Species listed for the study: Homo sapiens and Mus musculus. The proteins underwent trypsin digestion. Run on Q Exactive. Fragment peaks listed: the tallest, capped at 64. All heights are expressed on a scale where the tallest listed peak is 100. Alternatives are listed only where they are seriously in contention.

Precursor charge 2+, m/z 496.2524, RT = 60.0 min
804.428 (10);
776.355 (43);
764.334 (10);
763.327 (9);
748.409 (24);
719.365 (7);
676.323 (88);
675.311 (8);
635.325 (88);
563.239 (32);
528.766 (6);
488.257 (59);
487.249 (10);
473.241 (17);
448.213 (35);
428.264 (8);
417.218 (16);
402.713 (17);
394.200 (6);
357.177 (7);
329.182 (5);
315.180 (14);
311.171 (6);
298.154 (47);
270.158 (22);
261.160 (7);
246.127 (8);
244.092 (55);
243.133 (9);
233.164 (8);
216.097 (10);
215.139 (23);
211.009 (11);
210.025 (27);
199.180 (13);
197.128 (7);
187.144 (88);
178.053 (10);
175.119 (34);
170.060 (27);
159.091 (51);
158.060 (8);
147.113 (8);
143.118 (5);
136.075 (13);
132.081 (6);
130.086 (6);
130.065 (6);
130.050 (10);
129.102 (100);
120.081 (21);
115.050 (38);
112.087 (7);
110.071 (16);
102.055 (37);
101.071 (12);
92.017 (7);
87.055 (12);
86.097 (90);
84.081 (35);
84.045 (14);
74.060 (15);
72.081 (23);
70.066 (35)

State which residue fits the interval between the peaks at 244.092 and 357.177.
The separation is 113.085, consistent with leucine or isoleucine (L/I) at residue mass 113.084.

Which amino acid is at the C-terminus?
R, arginine.

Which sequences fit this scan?
GGELFANQR - firm

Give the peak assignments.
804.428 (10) [none];
776.355 (43) [none];
764.334 (10) [none];
763.327 (9) [none];
748.409 (24) [y6+];
719.365 (7) [none];
676.323 (88) [none];
675.311 (8) [none];
635.325 (88) [y5+];
563.239 (32) [none];
528.766 (6) [none];
488.257 (59) [y4+];
487.249 (10) [prec-H2O++];
473.241 (17) [none];
448.213 (35) [none];
428.264 (8) [none];
417.218 (16) [y3+];
402.713 (17) [none];
394.200 (6) [none];
357.177 (7) [b4+];
329.182 (5) [a4+];
315.180 (14) [none];
311.171 (6) [none];
298.154 (47) [none];
270.158 (22) [none];
261.160 (7) [none];
246.127 (8) [none];
244.092 (55) [b3+];
243.133 (9) [none];
233.164 (8) [none];
216.097 (10) [a3+];
215.139 (23) [none];
211.009 (11) [none];
210.025 (27) [none];
199.180 (13) [none];
197.128 (7) [none];
187.144 (88) [none];
178.053 (10) [none];
175.119 (34) [y1+];
170.060 (27) [none];
159.091 (51) [none];
158.060 (8) [none];
147.113 (8) [none];
143.118 (5) [none];
136.075 (13) [none];
132.081 (6) [none];
130.086 (6) [none];
130.065 (6) [none];
130.050 (10) [none];
129.102 (100) [none];
120.081 (21) [imm. F];
115.050 (38) [b2+];
112.087 (7) [imm. R-NH3];
110.071 (16) [none];
102.055 (37) [imm. E];
101.071 (12) [imm. Q];
92.017 (7) [none];
87.055 (12) [a2+];
86.097 (90) [imm. L/I];
84.081 (35) [none];
84.045 (14) [imm. E-H2O];
74.060 (15) [none];
72.081 (23) [none];
70.066 (35) [none]
Another precursor seems to contribute: WKIDGSER, 2+, precursor 495.75. Ions: b2+ 315.180, b3+ 428.264, y4+ 448.213, y5+ 563.239, y6+ 676.323